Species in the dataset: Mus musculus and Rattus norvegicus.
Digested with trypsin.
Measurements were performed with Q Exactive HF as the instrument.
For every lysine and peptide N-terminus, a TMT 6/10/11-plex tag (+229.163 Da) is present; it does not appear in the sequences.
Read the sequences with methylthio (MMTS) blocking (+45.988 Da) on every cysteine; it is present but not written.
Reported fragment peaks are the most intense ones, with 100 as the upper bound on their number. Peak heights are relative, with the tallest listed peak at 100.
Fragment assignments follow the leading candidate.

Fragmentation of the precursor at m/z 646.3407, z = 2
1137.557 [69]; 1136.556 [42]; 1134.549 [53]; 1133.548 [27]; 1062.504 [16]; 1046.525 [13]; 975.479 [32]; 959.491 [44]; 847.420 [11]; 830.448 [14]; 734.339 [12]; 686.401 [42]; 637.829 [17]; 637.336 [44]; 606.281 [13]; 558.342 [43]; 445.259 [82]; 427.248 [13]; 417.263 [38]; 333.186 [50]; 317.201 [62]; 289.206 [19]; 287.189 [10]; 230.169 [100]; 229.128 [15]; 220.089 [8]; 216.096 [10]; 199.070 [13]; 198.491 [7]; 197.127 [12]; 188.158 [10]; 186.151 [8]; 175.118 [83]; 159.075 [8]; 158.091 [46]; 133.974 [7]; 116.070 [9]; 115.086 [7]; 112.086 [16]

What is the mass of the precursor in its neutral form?
1290.667 Da, i.e. (m/z − 1.00728) × 2.

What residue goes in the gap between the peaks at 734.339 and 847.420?
The gap is 113.081, which matches leucine or isoleucine (L/I), residue mass 113.084.

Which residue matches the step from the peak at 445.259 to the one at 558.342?
The difference is 113.083, which corresponds to leucine or isoleucine (L/I), residue mass 113.084.

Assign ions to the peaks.
ion	m/z
cleaved tag	230.169
y1	175.118
b2	445.259
b1	317.201
y3	333.186
y1-NH3	158.091
precursor-H2O^2+	637.336
b7	959.491
b3	558.342
b4	686.401
a2	417.263
y9	975.479
a1	289.206
precursor-NH3^2+	637.829
imm(R-NH3)	112.086
y2-NH3	229.128
b6	830.448
y6	606.281
b8	1046.525
b2-H2O	427.248
y7	734.339
y8	847.420
int. SA	159.075

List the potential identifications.
SQLQGSESAR (firm, 99%)